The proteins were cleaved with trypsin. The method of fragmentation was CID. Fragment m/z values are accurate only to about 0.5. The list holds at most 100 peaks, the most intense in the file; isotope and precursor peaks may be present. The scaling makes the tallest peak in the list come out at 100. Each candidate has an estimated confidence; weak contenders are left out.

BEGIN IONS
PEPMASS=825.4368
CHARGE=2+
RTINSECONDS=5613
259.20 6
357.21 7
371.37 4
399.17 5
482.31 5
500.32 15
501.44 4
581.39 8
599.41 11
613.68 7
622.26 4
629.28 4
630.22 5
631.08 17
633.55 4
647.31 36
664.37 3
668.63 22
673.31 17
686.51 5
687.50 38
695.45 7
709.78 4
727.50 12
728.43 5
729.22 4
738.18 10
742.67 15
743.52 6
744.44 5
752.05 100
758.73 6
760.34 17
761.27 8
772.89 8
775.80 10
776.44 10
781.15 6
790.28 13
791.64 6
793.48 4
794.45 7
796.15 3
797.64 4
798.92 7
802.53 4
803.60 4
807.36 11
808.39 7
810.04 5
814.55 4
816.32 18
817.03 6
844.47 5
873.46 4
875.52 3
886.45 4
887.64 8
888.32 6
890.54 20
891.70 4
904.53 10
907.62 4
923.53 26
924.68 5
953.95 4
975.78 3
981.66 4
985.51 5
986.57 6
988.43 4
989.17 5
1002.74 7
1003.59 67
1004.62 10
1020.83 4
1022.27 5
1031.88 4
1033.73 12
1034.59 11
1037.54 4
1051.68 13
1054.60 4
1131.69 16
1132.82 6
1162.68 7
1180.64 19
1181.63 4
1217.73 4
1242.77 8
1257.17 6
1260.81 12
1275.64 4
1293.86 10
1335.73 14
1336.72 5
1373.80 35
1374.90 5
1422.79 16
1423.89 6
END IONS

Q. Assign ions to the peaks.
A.
| m/z | ion |
|---|---|
| 647.31 | y5 |
| 760.34 | y6 |
| 923.53 | y7 |
| 1051.68 | y8 |
| 1180.64 | y9 |
| 1293.86 | y10 |
| 1422.79 | y11 |
| 357.21 | b3 |
| 599.41 | b5 |
| 727.50 | b6 |
| 890.54 | b7 |
| 1003.59 | b8 |
| 1131.69 | b9 |
| 1260.81 | b10 |
| 631.08 | b10(2+) |
| 1373.80 | b11 |
| 687.50 | b11(2+) |
| 752.05 | b12(2+) |
| 259.20 | y2-18 |
| 1162.68 | y9-18 |
| 1275.64 | y10-18 |
| 581.39 | b5-18 |
| 873.46 | b7-17 |
| 985.51 | b8-18 |
| 986.57 | b8-17 |
| 1242.77 | b10-18 |
| 816.32 | parent-18(2+) |
| 728.43 | b6 iso1 |
| 761.27 | y6 iso1 |
| 891.70 | b7 iso1 |
| 924.68 | y7 iso1 |
| 1004.62 | b8 iso1 |
| 1132.82 | b9 iso1 |
| 1181.63 | y9 iso1 |
| 1374.90 | b11 iso1 |
| 1423.89 | y11 iso1 |

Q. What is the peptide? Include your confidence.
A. VKEIEQYIKELEE (confidence 0.99)

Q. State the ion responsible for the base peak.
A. Ion b12(2+) is the peak at m/z 752.05: the first 12 residues (VKEIEQYIKELE), charge 2+.

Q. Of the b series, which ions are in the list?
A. b3, b5, b6, b7, b8, b9, b10, b11 and b12.